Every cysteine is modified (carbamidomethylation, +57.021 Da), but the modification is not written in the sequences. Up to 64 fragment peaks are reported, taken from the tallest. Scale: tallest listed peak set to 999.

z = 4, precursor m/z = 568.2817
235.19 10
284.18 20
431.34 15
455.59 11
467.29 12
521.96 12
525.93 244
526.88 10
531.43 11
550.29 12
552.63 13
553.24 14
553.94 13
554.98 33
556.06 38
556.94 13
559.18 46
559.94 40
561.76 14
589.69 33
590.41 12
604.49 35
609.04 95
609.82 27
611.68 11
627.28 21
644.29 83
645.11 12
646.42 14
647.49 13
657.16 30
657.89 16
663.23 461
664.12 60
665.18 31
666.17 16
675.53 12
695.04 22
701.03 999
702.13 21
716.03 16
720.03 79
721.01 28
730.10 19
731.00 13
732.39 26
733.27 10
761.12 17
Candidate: GILGYTEDDVVSQDFRGDKR
Assignment confidence: highly likely
Other candidates: none
PTMs: none; Precursor mass error: +0.1 ppm; Matched intensity: 59%; Observed mass: 2269.098 Da; Residues whose order the peaks leave open: G1-I2, Y5-T6, E7-V10, S12-R20
Assignments: 701.03 y18+++; 663.23 y17+++; 644.29 y16+++; 556.06 y14+++; 604.49 y10++; 554.98 y9++

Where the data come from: Sample species: Magallana gigas. Recorded for this sample: material: gill mitochondria; extract: phosphoprotein-enriched mitochondrial proteins. Digestion was done with trypsin. Low-resolution MS/MS; allow 0.5 m/z on fragment masses.